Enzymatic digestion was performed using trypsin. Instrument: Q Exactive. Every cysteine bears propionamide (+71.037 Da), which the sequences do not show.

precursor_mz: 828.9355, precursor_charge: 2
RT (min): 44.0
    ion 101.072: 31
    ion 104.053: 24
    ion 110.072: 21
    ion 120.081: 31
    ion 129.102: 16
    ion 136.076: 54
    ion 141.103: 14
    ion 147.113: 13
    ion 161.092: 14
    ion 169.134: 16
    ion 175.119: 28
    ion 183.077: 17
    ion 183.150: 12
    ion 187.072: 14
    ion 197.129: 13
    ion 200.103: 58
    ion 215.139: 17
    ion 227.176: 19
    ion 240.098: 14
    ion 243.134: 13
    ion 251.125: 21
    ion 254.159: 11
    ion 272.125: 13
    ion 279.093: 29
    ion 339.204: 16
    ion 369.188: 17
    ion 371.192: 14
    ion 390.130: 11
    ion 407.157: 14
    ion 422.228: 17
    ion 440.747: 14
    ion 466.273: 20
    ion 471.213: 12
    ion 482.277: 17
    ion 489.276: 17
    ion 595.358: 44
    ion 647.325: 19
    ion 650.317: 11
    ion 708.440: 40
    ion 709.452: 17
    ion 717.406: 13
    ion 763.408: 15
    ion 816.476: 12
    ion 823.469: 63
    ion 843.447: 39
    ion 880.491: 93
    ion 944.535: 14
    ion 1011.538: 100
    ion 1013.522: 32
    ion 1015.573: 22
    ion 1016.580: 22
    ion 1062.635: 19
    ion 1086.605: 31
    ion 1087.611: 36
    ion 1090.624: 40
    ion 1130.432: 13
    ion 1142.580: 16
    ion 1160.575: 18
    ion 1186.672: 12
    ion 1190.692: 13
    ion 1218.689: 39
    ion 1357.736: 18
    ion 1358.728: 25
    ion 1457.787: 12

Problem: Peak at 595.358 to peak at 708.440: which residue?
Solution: Gap of 113.082 observed, consistent with residue mass 113.084 for leucine or isoleucine (L/I).

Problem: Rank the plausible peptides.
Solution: RPDLIIDGPLQYDAA
P(correct): 99%

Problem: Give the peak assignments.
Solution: 161.092 (y2); 254.159 (b2); 369.188 (b3); 482.277 (b4); 595.358 (b5); 708.440 (b6); 823.469 (b7); 880.491 (b8); 440.747 (b8^2); 489.276 (b9^2); 1090.624 (b10); 1218.689 (b11); 1062.635 (a10); 1190.692 (a11); 339.204 (PLQ internal); 407.157 (QYD internal); 101.072 (immonium Q); 136.076 (immonium Y)

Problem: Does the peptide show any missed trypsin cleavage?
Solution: Zero missed sites.

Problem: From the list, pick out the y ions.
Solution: y2.